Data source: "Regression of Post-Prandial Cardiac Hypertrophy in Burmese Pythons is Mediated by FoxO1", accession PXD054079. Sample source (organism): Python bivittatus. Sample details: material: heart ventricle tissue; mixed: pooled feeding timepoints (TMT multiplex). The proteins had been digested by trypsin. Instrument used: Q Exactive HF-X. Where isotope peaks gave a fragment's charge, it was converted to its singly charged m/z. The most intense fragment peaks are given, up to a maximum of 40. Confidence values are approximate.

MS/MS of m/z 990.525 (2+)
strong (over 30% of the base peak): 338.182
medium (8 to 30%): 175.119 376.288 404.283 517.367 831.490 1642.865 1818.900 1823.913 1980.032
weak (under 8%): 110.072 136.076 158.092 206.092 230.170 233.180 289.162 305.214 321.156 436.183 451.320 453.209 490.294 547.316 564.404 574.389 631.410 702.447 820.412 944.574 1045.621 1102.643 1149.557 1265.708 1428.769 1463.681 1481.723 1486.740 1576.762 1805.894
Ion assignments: immonium Y at 136.076, y1-NH3 at 158.092, y1 at 175.119, cleaved tag at 305.214, y2-NH3 at 321.156, y2 at 338.182, a1 at 376.288, b1 at 404.283, y3-NH3 at 436.183, y3 at 453.209, b2 at 517.367, b3 at 574.389, b4 at 631.410, b5 at 702.447, b6 at 831.490, b7 at 944.574, b8 at 1045.621, b9 at 1102.643, y9 at 1149.557, b10 at 1265.708, b11 at 1428.769, y13 at 1463.681, y14 at 1576.762, b13 at 1642.865, prec at 1980.032
Best match: (+304.21)-VIGGAEITGYYVN(+0.98)YR
Certainty: confident, 99%
Modifications: a TMTpro tag on the N-terminus and deamidation on N13; Chemical formula: C85[13C]7H139N19[15N]2O27; Bonds covered: 14 of 14; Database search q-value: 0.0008; Protein match: Myomesin-1-like (LOC103061972, A0A9F2QWU4); Residues: 955-969; Order not fixed by the main ion series: none